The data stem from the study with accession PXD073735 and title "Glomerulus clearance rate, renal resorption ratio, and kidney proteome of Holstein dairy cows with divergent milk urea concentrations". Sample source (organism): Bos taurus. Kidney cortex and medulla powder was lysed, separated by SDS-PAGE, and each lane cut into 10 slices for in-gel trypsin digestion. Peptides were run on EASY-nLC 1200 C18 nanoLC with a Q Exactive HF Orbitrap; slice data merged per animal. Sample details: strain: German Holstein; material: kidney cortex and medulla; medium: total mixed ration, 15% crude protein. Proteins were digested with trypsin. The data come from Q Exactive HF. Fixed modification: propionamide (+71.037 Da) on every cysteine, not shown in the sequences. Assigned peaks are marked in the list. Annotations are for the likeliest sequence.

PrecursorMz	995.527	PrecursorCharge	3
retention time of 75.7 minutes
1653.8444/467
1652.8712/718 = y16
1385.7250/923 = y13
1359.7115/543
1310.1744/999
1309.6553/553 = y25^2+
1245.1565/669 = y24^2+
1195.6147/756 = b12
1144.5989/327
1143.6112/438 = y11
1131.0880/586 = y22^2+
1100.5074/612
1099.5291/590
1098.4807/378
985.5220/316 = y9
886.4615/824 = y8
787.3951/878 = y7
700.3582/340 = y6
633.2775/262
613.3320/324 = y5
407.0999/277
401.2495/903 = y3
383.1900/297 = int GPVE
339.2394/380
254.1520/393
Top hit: IGPVEVESALAEHPAVLESAVVSSPDP[+15.9949]IR, 0.35